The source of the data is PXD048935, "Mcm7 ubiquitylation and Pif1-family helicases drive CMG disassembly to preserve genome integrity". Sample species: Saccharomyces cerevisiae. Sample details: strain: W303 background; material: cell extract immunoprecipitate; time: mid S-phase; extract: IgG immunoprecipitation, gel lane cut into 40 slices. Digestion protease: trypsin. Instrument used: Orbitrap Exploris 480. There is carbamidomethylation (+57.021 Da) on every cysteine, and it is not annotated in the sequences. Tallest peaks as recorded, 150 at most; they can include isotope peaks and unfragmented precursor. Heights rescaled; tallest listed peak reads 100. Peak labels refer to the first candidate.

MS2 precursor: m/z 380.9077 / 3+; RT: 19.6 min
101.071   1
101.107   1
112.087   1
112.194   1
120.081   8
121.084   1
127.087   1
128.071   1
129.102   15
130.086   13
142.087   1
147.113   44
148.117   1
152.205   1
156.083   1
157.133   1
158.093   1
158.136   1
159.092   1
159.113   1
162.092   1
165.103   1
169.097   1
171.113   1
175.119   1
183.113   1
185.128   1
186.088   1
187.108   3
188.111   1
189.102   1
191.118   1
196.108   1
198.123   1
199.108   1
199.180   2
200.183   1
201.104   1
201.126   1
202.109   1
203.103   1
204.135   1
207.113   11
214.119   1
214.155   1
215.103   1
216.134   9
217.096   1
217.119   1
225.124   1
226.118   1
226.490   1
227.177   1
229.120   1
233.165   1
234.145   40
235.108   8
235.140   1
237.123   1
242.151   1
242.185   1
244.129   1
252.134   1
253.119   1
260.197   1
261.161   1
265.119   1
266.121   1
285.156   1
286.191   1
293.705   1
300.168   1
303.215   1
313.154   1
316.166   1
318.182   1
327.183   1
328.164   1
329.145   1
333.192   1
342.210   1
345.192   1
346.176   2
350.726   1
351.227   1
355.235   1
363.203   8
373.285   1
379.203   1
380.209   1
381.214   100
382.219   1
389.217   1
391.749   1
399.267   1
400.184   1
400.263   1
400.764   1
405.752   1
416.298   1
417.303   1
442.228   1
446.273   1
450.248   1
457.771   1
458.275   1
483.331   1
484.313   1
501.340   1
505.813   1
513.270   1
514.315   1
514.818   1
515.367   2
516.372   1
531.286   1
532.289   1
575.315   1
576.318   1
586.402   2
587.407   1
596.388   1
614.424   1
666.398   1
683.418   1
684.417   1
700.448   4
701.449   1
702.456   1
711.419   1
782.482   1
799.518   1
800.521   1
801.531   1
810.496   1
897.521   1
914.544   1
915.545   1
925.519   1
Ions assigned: y1 +R 175.119 | y2 +K 303.215 | y3 +L 416.298 | y4 +V 515.367 | y5 +A 586.402 | y5++ 293.705 | y6 +N 700.448 | y6++ 350.726 | y7 +V 799.518 | y7++ 400.263 | y8 +D 914.544 | y8++ 457.771 | y9++ +L 514.315 | b2 +IL 227.177 | y1-NH3 158.093 | y2-NH3 286.191 | y3-NH3 399.267 | y6-NH3 683.418 | y6-NH3++ 342.210 | y7-NH3 782.482 | y7-NH3++ 391.749 | y8-NH3 897.521 | a2 199.180 | Imm-K 101.107 | Imm-R-NH3 112.087 | a2 isotope 200.183 | y6++ isotope 351.227 | y7++ isotope 400.764 | y3 isotope 417.303 | y8++ isotope 458.275 | y9++ isotope 514.818 | y4 isotope 516.372 | y5 isotope 587.407 | y6-NH3 isotope 684.417 | y6 isotope 701.449 | y6 2nd isotope 702.456 | y7 isotope 800.521 | y7 2nd isotope 801.531 | y8 isotope 915.545
Proposed sequence: ILDVNAVLKR (strong)
Chemical formula: C51H93N15O14
Monoisotopic mass: 1139.7026 Da
Precursor error: -1.2 ppm
Backbone bonds with an ion: 9 of 9
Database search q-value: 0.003
Protein: Protein DIA2 (DIA2, Q08496)
Organism: Saccharomyces cerevisiae